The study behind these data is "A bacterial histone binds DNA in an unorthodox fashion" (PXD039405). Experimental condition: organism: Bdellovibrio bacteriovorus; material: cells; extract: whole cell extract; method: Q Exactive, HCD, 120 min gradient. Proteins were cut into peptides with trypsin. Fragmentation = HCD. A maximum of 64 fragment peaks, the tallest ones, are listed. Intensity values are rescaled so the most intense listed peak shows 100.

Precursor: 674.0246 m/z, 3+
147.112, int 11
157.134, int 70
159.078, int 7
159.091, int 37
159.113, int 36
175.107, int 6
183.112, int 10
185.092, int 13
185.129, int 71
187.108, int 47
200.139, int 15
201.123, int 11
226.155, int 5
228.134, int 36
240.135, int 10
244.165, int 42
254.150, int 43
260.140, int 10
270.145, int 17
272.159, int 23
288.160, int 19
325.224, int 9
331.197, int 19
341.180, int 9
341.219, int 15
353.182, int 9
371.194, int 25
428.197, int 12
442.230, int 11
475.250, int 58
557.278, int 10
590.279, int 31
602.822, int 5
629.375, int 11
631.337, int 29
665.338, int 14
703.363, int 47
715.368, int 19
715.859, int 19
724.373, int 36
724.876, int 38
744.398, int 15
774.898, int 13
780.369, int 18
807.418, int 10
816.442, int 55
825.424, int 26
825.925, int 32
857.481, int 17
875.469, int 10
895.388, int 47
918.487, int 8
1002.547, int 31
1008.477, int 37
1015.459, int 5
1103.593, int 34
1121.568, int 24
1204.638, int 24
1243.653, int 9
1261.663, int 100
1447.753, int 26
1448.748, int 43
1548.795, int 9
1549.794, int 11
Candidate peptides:
1) IASVTTWGTTK[Carboxymethyl]LLDGSSPK (confidence 0.75)
Neutral mass: 2019.052 Da
Identified fragments:
ion	m/z
y(1)+	147.11
a(2)+	157.13
AS internal	159.08
immonium W	159.09
SV-CO internal	159.11
VT-H2O internal	183.11
SP internal	185.09
b(2)+	185.13
SV internal	187.11
VT internal	201.12
y(2)-H2O+	226.16
y(2)+	244.17
b(3)-H2O+	254.15
b(3)+	272.16
y(3)+	331.20
y(5)+	475.25
y(6)+	590.28
b(11)++	602.82
y(12)++	631.34
y(7)+	703.36
y(13)-H2O++	715.37
y(13)-NH3++	715.86
y(13)++	724.37
y(13)++ isotope	724.88
y(14)++	774.90
y(8)+	816.44
y(15)++	825.42
y(15)++ isotope	825.93
y(9)+	1002.55
y(10)+	1103.59
y(12)-H2O+	1243.65
y(12)+	1261.66
y(13)+	1447.75
y(13)+ isotope	1448.75
y(14)+	1548.80
y(14)+ isotope	1549.79